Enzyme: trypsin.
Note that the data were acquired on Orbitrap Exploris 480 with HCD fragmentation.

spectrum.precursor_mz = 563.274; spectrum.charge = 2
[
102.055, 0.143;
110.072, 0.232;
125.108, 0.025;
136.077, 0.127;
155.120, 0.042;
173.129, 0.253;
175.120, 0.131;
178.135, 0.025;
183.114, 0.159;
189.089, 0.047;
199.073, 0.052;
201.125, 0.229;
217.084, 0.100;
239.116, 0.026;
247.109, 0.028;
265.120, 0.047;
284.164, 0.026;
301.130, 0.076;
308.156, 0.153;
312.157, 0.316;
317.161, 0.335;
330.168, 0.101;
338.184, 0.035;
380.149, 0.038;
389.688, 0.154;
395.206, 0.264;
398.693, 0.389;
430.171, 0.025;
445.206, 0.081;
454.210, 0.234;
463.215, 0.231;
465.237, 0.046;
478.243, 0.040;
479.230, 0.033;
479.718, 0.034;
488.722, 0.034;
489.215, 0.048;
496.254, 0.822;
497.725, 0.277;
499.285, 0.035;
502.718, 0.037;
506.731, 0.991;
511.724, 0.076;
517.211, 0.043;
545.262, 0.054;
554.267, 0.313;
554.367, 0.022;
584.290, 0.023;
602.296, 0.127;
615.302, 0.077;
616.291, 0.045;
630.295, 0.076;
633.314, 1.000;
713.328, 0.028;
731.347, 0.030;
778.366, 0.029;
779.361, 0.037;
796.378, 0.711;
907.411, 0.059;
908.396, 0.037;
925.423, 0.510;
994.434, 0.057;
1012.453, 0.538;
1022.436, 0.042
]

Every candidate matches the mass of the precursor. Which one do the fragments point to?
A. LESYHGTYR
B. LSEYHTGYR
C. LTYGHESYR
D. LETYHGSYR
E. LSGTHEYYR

B
Ion types: b and y; matched: 11 for A, 16 for B, 5 for C, 4 for D and 9 for E.

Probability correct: 0.99
Marked peaks: 102.055 immonium E, 110.072 immonium H, 136.077 immonium Y, 173.129 a2, 175.120 y1, 183.114 b2-H2O, 189.089 internal-SE-CO, 199.073 internal-SE-H2O, 201.125 b2, 217.084 internal-SE, 239.116 internal-HT, 301.130 internal-YH, 308.156 y5-H2O²⁺, 312.157 b3-H2O, 317.161 y5²⁺, 330.168 b3, 338.184 y2, 380.149 internal-SEY, 389.688 y6-H2O²⁺, 395.206 y3, 398.693 y6²⁺, 454.210 y7-H2O²⁺, 463.215 y7²⁺, 478.243 y4-H2O, 479.230 y4-NH3, 496.254 y4, 497.725 y8-H2O²⁺, 506.731 y8²⁺, 517.211 internal-SEYH, 554.267 p-H2O²⁺, 602.296 a5, 615.302 y5-H2O, 616.291 y5-NH3, 630.295 b5, 633.314 y5, 713.328 b6-H2O, 731.347 b6, 778.366 y6-H2O, 796.378 y6, 907.411 y7-H2O, 908.396 y7-NH3, 925.423 y7, 1012.453 y8